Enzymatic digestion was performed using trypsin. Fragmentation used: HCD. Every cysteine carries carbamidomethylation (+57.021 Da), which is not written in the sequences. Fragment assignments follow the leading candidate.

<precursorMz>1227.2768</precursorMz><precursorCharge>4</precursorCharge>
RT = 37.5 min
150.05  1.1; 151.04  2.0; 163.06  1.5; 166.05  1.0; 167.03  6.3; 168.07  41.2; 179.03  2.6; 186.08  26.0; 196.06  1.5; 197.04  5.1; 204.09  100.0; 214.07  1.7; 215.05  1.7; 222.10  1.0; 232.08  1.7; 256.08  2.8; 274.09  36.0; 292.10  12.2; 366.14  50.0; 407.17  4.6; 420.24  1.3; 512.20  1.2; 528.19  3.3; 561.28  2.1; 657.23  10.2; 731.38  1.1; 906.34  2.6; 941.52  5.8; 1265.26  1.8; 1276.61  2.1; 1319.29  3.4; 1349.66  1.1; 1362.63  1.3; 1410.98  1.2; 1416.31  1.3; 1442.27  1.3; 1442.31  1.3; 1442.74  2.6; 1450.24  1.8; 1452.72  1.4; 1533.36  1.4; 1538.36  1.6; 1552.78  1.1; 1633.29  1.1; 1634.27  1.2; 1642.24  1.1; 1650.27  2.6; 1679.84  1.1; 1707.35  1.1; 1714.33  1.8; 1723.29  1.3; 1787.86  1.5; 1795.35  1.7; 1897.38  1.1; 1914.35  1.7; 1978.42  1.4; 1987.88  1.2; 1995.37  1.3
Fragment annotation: no ion series assigned
First choice: unknown
Observed mass: 4905.078 Da